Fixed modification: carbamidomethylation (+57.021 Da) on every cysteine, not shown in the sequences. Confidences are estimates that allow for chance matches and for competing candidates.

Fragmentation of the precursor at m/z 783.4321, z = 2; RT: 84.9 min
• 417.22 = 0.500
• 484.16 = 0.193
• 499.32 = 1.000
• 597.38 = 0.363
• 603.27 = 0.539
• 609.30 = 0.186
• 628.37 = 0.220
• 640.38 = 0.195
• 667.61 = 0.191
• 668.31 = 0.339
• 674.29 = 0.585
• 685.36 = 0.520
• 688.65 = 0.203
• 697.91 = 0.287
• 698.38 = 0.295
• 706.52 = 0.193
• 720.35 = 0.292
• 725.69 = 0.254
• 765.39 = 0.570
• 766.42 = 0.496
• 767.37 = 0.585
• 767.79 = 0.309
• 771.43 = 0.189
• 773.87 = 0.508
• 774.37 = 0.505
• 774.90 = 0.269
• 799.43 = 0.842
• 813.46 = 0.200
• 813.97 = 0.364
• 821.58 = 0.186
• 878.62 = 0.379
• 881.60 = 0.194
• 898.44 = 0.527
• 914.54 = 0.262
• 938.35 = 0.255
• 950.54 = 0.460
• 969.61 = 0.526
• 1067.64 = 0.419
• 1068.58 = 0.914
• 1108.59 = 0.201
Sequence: LGDVIVAVNGEPLGGR
Estimated probability: 99%
Other possibilities: none in contention
Formula: C68H116N20O22 | Precursor error: -4.9 ppm | Bonds covered: 8 of 15 | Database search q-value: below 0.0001 | Protein's organism: Prymnesium parvum | Order taken from the database: L1-G2, D3-I5, P12-R16
Assigned peaks:
- y(5), 499.32
- b(6), 597.38
- y(6), 628.37
- a(7), 640.38
- b(7) or y(7)-NH3, 668.31
- y(7), 685.36
- y(14)²⁺, 698.38
- b(8), 767.37
- prec-H2O²⁺, 774.37
- y(8), 799.43
- b(9), 881.60
- y(9), 898.44
- y(10), 969.61
- b(11), 1067.64
- y(11), 1068.58

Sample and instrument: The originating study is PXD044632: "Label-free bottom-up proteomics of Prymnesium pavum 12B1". Sample source (organism): Prymnesium parvum. Enzymatic digestion was performed using trypsin. Instrument = Orbitrap Fusion; fragmentation = CID. The fragment scans are low resolution (about ±0.5 m/z).